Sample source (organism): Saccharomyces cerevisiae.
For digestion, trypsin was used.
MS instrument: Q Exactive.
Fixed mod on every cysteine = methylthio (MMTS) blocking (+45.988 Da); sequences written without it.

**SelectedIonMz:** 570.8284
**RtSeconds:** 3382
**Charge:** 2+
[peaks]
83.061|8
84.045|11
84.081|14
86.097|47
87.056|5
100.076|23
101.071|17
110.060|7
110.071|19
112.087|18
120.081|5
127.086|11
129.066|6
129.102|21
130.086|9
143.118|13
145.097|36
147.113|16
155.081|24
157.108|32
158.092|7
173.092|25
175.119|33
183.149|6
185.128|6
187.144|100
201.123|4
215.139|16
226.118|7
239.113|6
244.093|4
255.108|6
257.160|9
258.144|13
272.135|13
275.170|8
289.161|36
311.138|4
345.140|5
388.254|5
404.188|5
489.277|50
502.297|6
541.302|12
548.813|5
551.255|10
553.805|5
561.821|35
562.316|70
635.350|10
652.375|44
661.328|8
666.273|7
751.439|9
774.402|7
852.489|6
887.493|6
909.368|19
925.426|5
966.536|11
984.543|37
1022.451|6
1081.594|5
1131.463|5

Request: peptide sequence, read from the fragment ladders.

For the precursor at m/z 570.8284 in charge state 2+, the neutral mass is 1139.642 Da.

Reading the y ions from the C-terminus, with water plus a proton (19.018) as the start:
y1 175.119: +156.101 = R
y2 289.161: +114.042 = N
y4 489.277: +200.116 = a mass that would fit L/I + S, or T + V
y6 661.328: +172.051 = a mass that would fit D + G
y7 774.402: +113.074 = L/I
y8 887.493: +113.091 = L/I
y9 984.543: +97.050 = P
What remains between the final y ion and the whole peptide (MH+)? 156.11 = R

We read the b series from the N-terminus, starting from a proton (1.007):
b ion 652.375: +651.368 = a stretch that the mass alone does not identify
b ion 751.439: +99.064 = V
b ion 852.489: +101.050 = T
b ion 966.536: +114.047 = N
Last b ion to MH+ minus water: 156.10 = R

Sequence with mass gaps: RPLL(172.051 Da)VTNR. Mass does not tell L from I, so L stands for either.

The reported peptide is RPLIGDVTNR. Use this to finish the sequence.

Gap 172.051 -> GD (172.048)
Calculated mass 1139.641 Da; observed 1139.642 Da.

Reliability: very strong
Peak assignments:
175.12 y1
289.16 y2
489.28 y4
661.33 y6
774.40 y7
887.49 y8
984.54 y9
652.38 b6
751.44 b7
852.49 b8
966.54 b9
157.11 y1-H2O
158.09 y1-NH3
272.14 y2-NH3
635.35 b6-NH3
561.82 precursor-H2O 2+
562.32 precursor-NH3 2+
201.12 VT internal
86.10 immonium L/I
87.06 immonium N
112.09 immonium R-NH3